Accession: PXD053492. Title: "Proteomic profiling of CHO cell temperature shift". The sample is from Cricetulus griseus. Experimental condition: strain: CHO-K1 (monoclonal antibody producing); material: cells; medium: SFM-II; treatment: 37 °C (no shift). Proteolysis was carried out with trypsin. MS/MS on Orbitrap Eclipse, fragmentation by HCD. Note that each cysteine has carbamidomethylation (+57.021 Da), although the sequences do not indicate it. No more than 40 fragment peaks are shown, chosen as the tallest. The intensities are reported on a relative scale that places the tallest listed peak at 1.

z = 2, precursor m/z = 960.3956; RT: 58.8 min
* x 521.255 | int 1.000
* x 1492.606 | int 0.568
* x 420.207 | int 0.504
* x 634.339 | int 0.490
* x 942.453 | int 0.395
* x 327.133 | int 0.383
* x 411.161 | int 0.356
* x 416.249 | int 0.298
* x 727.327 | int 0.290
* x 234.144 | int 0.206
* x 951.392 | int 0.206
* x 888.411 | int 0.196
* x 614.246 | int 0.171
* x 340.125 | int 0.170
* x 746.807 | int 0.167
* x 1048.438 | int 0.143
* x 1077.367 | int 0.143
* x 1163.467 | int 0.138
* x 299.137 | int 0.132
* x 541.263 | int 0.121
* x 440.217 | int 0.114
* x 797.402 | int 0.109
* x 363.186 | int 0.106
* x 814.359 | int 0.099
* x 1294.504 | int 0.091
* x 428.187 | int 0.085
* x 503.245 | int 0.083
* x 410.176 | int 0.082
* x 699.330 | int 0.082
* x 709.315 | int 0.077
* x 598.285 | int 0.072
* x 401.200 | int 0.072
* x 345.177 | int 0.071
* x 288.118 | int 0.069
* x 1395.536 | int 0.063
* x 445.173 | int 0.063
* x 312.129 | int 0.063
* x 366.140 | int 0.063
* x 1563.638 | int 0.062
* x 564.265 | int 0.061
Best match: QGGNAPTMDCPEMDPTAK, 90%
PTMs: only the fixed ones
Elemental formula: C76H122N22O30S3
Theoretical neutral mass: 1918.7859 Da
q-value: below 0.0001
Neutral mass: 1918.777 Da
Peaks accounted for: 340.125 = b_4-NH3, 410.176 = b_5-H2O, 411.161 = b_5-NH3, 416.249 = y_4, 428.187 = b_5, 445.173 = int. PTMD, 746.807 = y_13++, 888.411 = y_8, 951.392 = precursor-H2O++, 1048.438 = y_9, 1163.467 = y_10, 1294.504 = y_11, 1492.606 = y_13, 1563.638 = y_14